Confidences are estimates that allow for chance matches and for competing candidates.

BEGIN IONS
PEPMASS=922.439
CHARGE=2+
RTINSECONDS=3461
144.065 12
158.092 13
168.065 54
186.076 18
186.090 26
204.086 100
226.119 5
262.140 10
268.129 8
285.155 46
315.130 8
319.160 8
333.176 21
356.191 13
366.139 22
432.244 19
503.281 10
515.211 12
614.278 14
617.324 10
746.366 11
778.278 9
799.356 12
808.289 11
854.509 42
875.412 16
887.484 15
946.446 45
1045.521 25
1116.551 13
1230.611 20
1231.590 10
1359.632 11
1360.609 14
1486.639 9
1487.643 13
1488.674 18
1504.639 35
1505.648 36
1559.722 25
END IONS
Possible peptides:
1) NAVAEENAVAEENAVADK, 99%
Mods: none
Calculated monoisotopic mass: 1842.8595 Da
Bond coverage: 15 of 17
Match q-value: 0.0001
From protein: Outer kinetochore KNL1 complex subunit ZWINT (Zwint, Q8VIL3)
Protein positions: 13-30
Taxon: Rattus norvegicus
Precursor neutral mass: 1842.863 Da
Fragment annotation: 285.155: b3, 946.446: y9, 186.090: b2, 1559.722: y15, 1045.521: y10, 333.176: y3, 1230.611: y12, 432.244: y4, 1488.674: y14, 875.412: y8, 614.278: b6, 1116.551: y11, 356.191: b4, 158.092: a2, 799.356: b8, 1359.632: y13, 746.366: y7, 503.281: y5, 617.324: y6, 262.140: y2, 268.129: b3-NH3, 315.130: ENA internal

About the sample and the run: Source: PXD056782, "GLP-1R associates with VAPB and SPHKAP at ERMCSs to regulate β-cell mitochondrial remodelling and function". This one is from Rattus norvegicus. The sample: material: beta cell line (insulinoma cells); extract: anti-FLAG co-immunoprecipitate, on-bead tryptic digest. The digestion used trypsin. For these measurements the instrument was Q Exactive and fragmentation was done by HCD.